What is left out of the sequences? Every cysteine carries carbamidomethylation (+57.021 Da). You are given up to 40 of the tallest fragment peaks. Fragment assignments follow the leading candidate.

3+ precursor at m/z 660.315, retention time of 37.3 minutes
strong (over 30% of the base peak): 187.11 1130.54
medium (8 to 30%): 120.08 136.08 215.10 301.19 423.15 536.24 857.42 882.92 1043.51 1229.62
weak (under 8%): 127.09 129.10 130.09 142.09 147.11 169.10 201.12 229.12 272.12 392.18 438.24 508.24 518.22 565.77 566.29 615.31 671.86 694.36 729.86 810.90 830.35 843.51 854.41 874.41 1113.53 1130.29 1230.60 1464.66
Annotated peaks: 147.11 y1, 301.19 y3, 438.24 y4, 694.36 y6, 857.42 y7, 1043.51 y8, 1130.54 y9, 565.77 y9^2, 1229.62 y10, 615.31 y10^2, 810.90 y13^2, 854.41 y14^2, 882.92 y15^2, 215.10 b2, 272.12 b3, 129.10 y1-H2O, 130.09 y1-NH3, 874.41 y15-NH3^2, 187.11 a2, 201.12 int N[Deamidated]L-CO, 229.12 int N[Deamidated]L, 392.18 int YN[Deamidated]L, 423.15 int GSYN[Deamidated], 136.08 Imm-Y
ID: DVGSYN[Deamidated]LVSWYQQHPGK (confidence 0.99)
Formula: C90H127N23O28
Monoisotopic mass: 1977.9221 Da
Share of listed intensity explained: 82%
Bond coverage: 11 of 16
Species: Homo sapiens
Measured neutral mass: 1977.923 Da

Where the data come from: The sample analysed here came from Homo sapiens. Recorded for this sample: material: saliva; clinical group: healthy. The fragments were produced by HCD.